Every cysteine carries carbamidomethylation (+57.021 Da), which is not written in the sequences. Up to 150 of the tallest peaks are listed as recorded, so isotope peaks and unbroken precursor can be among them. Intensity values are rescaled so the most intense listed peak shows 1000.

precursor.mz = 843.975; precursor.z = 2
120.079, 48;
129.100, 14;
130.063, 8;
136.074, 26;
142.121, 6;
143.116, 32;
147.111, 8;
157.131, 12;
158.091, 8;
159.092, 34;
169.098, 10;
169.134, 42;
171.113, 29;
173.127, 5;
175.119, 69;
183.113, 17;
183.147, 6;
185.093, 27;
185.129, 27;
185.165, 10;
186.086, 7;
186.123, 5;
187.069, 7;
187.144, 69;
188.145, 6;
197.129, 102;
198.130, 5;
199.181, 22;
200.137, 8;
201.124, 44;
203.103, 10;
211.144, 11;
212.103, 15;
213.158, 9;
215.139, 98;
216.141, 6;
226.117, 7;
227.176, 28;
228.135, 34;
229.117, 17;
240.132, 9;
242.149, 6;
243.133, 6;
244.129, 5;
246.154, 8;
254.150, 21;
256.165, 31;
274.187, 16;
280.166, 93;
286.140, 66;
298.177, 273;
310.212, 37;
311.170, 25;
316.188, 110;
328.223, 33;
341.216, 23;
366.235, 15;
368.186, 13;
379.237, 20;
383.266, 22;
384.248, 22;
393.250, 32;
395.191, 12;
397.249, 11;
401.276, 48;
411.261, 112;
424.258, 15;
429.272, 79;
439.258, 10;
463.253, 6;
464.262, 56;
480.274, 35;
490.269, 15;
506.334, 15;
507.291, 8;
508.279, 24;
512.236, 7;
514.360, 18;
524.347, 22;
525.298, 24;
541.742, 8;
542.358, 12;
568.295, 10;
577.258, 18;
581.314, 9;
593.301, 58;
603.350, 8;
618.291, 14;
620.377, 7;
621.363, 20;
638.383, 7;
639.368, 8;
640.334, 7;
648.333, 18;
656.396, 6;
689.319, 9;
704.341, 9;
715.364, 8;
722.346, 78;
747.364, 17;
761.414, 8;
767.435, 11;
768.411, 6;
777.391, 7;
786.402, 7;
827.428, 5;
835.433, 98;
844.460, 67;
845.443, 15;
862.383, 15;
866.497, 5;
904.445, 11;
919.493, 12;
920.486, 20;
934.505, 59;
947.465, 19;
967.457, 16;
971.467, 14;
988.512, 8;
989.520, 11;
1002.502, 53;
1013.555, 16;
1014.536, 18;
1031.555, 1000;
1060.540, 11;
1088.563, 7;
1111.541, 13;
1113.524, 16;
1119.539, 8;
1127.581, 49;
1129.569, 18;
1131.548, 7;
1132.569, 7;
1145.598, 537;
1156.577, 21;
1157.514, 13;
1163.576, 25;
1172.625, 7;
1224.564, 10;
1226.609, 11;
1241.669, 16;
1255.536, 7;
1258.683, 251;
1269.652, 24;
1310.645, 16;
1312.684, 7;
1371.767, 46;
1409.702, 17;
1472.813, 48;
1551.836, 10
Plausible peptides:
#1 LTTLLNPVIEEFAAR [99%]
Calculated monoisotopic mass: 1685.9352 Da
Bonds covered: 12 of 14
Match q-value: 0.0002
From protein: L-glutamyl-[BtrI acyl-carrier protein] decarboxylase (btrK1, A0ABY3Z2N5)
Location: 249-263
Species: Streptomyces rimosus
What each peak is:
1031.555: y9
1145.598: y10
298.177: b3-H2O
1258.683: y11
411.261: b4-H2O
316.188: b3
197.129: b2-H2O
835.433: y7
215.139: b2
429.272: b4
722.346: y6
175.119: y1
187.144: a2
934.505: y8
593.301: y5
464.262: y4
1127.581: y10-H2O
401.276: a4
120.079: imm F
1472.813: y13
1371.767: y12
310.212: internal PVI
228.135: internal LN
328.223: internal TLL
227.176: internal LL
185.093: internal TT-H2O
311.170: internal NPV
524.347: b5-H2O
199.181: internal LL-CO
514.360: a5
1014.536: y9-NH3
424.258: internal LNPV
212.103: internal NP
542.358: b5
439.258: internal PVIE
568.295: internal PVIEE
203.103: internal TT
704.341: y6-H2O
715.364: internal PVIEEF
639.368: b6-NH3
246.154: y2
158.091: y1-NH3
638.383: b6-H2O
243.133: internal IE
216.141: b2 iso1
656.396: b6
198.130: b2-H2O iso1

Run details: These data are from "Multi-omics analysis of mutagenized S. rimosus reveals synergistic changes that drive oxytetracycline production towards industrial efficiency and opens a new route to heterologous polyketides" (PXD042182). Organism: Streptomyces rimosus subsp. rimosus. Protein digestion was performed with trypsin. Recorded on Q Exactive HF. Peaks come from MaxQuant's processed lists, in which most multiply charged fragments are given as 1+.